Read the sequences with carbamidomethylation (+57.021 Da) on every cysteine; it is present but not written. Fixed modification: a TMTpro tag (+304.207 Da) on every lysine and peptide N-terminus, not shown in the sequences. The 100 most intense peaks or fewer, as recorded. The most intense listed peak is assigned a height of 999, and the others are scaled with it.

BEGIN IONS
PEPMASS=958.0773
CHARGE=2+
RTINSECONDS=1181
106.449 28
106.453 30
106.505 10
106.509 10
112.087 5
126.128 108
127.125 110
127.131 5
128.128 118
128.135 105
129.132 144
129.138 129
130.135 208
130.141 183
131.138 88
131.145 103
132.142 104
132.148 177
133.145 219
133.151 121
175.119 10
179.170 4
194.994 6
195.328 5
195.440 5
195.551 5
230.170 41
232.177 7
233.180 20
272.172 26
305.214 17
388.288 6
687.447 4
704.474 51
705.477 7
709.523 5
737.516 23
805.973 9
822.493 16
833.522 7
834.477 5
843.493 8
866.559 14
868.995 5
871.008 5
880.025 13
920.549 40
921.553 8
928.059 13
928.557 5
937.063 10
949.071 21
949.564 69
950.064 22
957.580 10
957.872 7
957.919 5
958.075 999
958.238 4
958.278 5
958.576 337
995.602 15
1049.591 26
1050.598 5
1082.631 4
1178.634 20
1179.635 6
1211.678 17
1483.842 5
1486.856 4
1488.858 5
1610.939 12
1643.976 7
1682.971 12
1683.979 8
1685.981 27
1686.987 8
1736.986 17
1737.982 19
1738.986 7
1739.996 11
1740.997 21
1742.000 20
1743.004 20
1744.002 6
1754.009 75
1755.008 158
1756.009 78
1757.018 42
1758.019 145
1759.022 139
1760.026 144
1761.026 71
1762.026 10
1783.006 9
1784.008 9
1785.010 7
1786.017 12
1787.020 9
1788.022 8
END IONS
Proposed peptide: KEESEKPR [firm]
Modified residues: only the fixed ones; Formula: C65[13C]21H146N16[15N]6O25; Precursor error: +2.3 ppm; Backbone bonds with an ion: 7 of 7; Protein: Chromobox protein homolog 1 (CBX1, P83916); Species: Homo sapiens; Measured neutral mass: 1914.140 Da
Peak assignments: 175.119 [y1+] | 272.172 [y2+] | 704.474 [y3+] | 833.522 [y4+] | 920.549 [y5+] | 1049.591 [y6+] | 1178.634 [y7+] | 737.516 [b1+] | 866.559 [b2+] | 995.602 [b3+] | 1082.631 [b4+] | 1211.678 [b5+] | 1643.976 [b6+] | 822.493 [b6++] | 687.447 [y3-NH3+] | 709.523 [a1+] | 949.071 [precursor-H2O++] | 949.564 [precursor-NH3++] | 958.075 [precursor++] | 112.087 [R-NH3 immonium] | 305.214 [tag ion] | 126.128 [reporter ion] | 127.125 [reporter ion] | 127.131 [reporter ion] | 128.128 [reporter ion] | 128.135 [reporter ion] | 129.132 [reporter ion] | 129.138 [reporter ion] | 130.135 [reporter ion] | 130.141 [reporter ion] | 131.138 [reporter ion] | 131.145 [reporter ion] | 132.142 [reporter ion] | 132.148 [reporter ion] | 133.145 [reporter ion] | 133.151 [reporter ion] | 705.477 [y3+ isotope] | 921.553 [y5+ isotope] | 950.064 [precursor-NH3++ isotope] | 958.576 [precursor++ isotope] | 1050.598 [y6+ isotope] | 1179.635 [y7+ isotope]

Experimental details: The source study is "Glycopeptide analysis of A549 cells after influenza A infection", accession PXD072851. Sample conditions: organism: Homo sapiens; influenza A virus; strain: A549; material: cells; fraction: F13. Cleavage enzyme: trypsin. The experiment used HCD for fragmentation.